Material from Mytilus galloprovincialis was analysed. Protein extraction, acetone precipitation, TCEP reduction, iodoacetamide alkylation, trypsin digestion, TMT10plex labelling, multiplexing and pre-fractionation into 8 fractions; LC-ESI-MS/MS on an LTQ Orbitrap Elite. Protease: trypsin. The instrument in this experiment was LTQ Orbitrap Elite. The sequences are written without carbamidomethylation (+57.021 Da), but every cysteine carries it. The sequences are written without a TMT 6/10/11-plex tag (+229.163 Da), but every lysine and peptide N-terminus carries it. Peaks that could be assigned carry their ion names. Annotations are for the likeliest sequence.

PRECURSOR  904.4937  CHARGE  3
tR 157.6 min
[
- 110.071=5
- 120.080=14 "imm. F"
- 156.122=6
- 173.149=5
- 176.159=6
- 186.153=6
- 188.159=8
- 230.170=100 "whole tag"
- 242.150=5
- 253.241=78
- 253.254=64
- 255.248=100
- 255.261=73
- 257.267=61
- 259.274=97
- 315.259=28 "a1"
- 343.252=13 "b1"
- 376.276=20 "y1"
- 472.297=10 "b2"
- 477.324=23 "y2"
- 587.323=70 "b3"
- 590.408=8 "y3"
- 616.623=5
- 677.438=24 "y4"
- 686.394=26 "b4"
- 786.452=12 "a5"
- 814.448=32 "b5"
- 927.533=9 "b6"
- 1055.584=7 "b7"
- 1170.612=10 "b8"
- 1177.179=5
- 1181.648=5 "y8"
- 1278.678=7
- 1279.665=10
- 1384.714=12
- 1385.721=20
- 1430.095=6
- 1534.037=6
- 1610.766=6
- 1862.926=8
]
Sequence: IEDVQLQDFGRFEEVSITK (prob. 99%)
Modified residues: only the fixed ones
Molecular formula: C116[13C]8H197N27[15N]2O38
Intensity explained: 41%
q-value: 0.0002
Protein match: Chaperonin GroEL (MGAL_10B065034, A0A8B6GSX9)
Taxon: Mytilus galloprovincialis